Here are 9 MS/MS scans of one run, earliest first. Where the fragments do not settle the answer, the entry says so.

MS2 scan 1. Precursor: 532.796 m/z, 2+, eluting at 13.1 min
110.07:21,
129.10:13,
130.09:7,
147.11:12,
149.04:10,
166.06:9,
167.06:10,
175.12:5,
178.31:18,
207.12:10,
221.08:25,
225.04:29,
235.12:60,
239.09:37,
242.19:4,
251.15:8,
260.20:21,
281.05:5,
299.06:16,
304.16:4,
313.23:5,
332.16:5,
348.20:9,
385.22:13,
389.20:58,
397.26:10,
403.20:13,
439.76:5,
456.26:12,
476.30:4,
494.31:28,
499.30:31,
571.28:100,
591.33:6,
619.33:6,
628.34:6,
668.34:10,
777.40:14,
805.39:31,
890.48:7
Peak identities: 147.11 [y1 +K]; 260.20 [y2 +L]; 397.26 [y3 +H]; 494.31 [y4 +P]; 439.76 [y7^2+ +IRD]; 456.26 [b4]; 571.28 [b5 +D]; 668.34 [b6 +P]; 805.39 [b7 +H]; 403.20 [b7^2+]; 129.10 [y1-H2O]; 130.09 [y1-NH3]; 242.19 [y2-H2O]; 476.30 [y4-H2O]; 777.40 [a7]; 348.20 [int. PHL]; 385.22 [int. IRD]; 110.07 [H immonium]
Candidate peptides:
#1 GEIRDPHLK 0.99

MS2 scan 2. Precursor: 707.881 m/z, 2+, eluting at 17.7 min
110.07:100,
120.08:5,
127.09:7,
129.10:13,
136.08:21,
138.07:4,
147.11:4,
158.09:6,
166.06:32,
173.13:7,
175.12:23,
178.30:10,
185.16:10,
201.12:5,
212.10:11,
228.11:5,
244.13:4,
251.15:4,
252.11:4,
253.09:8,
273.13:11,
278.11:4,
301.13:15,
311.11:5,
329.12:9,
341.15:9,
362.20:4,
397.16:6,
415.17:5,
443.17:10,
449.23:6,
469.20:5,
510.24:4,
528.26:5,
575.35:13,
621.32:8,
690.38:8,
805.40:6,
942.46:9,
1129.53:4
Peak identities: 147.11 [y1 +K]; 362.20 [y3 +SQ]; 449.23 [y4 +S]; 621.32 [y6 +TA]; 129.10 [y1-H2O]; 185.16 [a2]
Candidate peptides:
#1 VIPNEQITASSQK 0.85

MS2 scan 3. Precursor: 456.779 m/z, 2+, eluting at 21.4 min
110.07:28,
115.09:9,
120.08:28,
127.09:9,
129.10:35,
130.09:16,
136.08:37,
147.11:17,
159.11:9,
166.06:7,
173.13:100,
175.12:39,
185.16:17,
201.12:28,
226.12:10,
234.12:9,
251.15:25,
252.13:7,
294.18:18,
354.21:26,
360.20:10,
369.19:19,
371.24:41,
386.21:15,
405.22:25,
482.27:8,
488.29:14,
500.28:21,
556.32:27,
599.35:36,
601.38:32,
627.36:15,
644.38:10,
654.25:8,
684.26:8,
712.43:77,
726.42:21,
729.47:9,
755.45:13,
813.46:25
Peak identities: 175.12 [y1 +R]; 371.24 [y3 +PV]; 500.28 [y4 +E]; 599.35 [y5 +V]; 712.43 [y6 +L]; 201.12 [b2 +TV]; 354.21 [y3-NH3]; 482.27 [y4-H2O]; 173.13 [a2]
Candidate peptides:
#1 TVLVEPVR 0.99

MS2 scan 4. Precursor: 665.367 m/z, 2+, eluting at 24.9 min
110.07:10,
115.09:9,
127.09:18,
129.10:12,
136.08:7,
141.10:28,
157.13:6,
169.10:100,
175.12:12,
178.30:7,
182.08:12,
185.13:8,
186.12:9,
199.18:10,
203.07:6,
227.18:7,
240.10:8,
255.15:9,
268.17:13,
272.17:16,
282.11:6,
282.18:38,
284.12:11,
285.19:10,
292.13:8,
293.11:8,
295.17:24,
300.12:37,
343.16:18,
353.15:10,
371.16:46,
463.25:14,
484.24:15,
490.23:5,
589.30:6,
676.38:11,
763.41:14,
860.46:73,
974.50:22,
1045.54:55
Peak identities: 175.12 [y1 +R]; 272.17 [y2 +P]; 676.38 [y6]; 763.41 [y7 +S]; 860.46 [y8 +P]; 974.50 [y9 +N]; 1045.54 [y10 +A]; 285.19 [b2 +IK[+43.0058]]; 255.15 [y2-NH3]; 268.17 [b2-NH3]; 343.16 [int. PSGT]; 490.23 [int. PSGTF]; 589.30 [int. PSGTFV]
Candidate peptides:
#1 IK[+43.0058]ANPSGTFVPR 0.85

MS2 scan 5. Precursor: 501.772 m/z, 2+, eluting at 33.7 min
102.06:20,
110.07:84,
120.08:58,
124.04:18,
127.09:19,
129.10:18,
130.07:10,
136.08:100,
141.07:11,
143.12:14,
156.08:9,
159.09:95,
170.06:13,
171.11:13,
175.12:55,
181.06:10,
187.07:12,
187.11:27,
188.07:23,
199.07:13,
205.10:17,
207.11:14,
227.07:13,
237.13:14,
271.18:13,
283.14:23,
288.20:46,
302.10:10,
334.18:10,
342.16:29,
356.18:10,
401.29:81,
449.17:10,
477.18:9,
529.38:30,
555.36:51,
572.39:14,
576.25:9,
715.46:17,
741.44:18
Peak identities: 175.12 [y1 +R]; 288.20 [y2 +I]; 401.29 [y3 +I]; 572.39 [y4 +K[+43.0058]]; 271.18 [y2-NH3]; 555.36 [y4-NH3]; 741.44 [y5-NH3]; 227.07 [b2-H2O]; 102.06 [a1]; 159.09 [W immonium]
Candidate peptides:
#1 EDWK[+43.0058]IIR 0.90

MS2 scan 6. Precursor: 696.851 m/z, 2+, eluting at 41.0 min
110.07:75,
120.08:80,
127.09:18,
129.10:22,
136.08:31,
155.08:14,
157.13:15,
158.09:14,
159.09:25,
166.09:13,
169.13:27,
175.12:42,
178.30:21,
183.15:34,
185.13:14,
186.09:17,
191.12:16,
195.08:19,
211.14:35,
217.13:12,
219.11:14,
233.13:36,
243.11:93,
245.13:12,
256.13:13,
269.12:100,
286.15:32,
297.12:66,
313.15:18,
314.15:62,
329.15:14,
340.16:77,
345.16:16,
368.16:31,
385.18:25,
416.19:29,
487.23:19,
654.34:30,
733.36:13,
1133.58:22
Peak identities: 175.12 [y1 +R]; 733.36 [y6]; 158.09 [y1-NH3]; 233.13 [a2]; 159.09 [W immonium]
Candidate peptides:
#1 M[+15.9949]IANTIIGSWDR 0.25

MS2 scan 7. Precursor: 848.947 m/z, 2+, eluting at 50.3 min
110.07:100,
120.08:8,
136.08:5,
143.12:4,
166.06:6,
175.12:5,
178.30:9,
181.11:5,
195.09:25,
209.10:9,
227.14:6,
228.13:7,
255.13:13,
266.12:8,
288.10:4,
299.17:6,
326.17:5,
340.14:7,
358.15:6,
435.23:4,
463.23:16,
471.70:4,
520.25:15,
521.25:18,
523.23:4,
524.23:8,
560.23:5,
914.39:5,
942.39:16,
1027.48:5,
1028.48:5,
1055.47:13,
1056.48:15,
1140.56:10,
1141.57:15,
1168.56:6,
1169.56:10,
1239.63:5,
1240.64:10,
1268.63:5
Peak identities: 942.39 [b9]; 471.70 [b9^2+]; 1055.47 [b10 +L]; 1168.56 [b11 +I]; 914.39 [a9]; 1027.48 [a10]; 1140.56 [a11]; 1028.48 [a10 iso1]; 1056.48 [b10 iso1]
Candidate peptides:
#1 SEGDRPGNELIVQAVL 0.60

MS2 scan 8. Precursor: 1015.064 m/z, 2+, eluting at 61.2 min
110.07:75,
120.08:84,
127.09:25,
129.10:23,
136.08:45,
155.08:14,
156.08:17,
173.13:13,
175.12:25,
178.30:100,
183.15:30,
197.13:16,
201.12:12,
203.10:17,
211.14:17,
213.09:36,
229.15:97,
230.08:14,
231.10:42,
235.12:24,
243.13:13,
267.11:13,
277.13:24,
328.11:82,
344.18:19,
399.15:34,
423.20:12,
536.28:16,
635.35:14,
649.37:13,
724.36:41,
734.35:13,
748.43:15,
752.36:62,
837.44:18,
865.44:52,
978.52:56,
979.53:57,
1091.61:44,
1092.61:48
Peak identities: 229.15 [y2 +PL]; 231.10 [b2 +TE]; 344.18 [b3 +L]; 752.36 [b7]; 865.44 [b8 +I]; 978.52 [b9 +L]; 1091.61 [b10 +L]; 211.14 [y2-H2O]; 213.09 [b2-H2O]; 734.35 [b7-H2O]; 203.10 [a2]; 724.36 [a7]; 837.44 [a8]; 328.11 [int. PDD]; 399.15 [int. PDDA]; 423.20 [int. DGHI]; 110.07 [H immonium]; 979.53 [b9 iso1]; 1092.61 [b10 iso1]
Candidate peptides:
#1 TELVDGHILLPDDAVLVPL 0.90

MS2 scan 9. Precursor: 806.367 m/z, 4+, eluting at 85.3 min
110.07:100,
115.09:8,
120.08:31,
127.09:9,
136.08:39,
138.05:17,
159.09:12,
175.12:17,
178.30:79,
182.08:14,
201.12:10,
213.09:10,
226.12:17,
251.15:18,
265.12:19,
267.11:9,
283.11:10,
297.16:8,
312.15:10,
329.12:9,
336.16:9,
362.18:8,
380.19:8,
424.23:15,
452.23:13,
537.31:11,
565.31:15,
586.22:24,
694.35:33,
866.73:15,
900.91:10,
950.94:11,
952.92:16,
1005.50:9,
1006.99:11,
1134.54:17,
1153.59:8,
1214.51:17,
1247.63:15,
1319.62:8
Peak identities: 182.08 [y1 +Y]; 329.12 [y2 +M[+15.9949]]; 201.12 [b2 +LS]; 452.23 [b4 +NH]; 565.31 [b5 +L]; 694.35 [b6 +E]; 1005.50 [b9 +PVD]; 1134.54 [b10 +E]; 1247.63 [b11 +L]; 900.91 [b15^2+]; 1006.99 [b17^2+ +VI]; 866.73 [b22^3+]; 265.12 [y2-CH4SO]; 336.16 [y3-CH4SO]; 297.16 [b3-H2O]; 424.23 [a4]; 537.31 [a5]; 213.09 [int. DP]; 226.12 [int. PQ]; 251.15 [int. HL]; 267.11 [int. HE]; 312.15 [int. PVD]; 362.18 [int. HLE-H2O]; 380.19 [int. HLE]; 110.07 [H immonium]; 120.08 [F immonium]; 136.08 [Y immonium]; 159.09 [W immonium]
Candidate peptides:
#1 LSNHLEPVDELHWDDVIHEGFDPQAM[+15.9949]Y 0.90

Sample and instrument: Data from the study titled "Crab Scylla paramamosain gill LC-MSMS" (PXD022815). Biological source: Scylla paramamosain. Label-free proteomics of mud crab gills to study responses to low (5 ppt) and high (33 ppt) salinity compared with 25 ppt control, after 6 hours and 10 days of exposure. Three individuals per group were sampled. Proteins were proteolysed with trypsin. These are HCD spectra acquired on Orbitrap Fusion Lumos.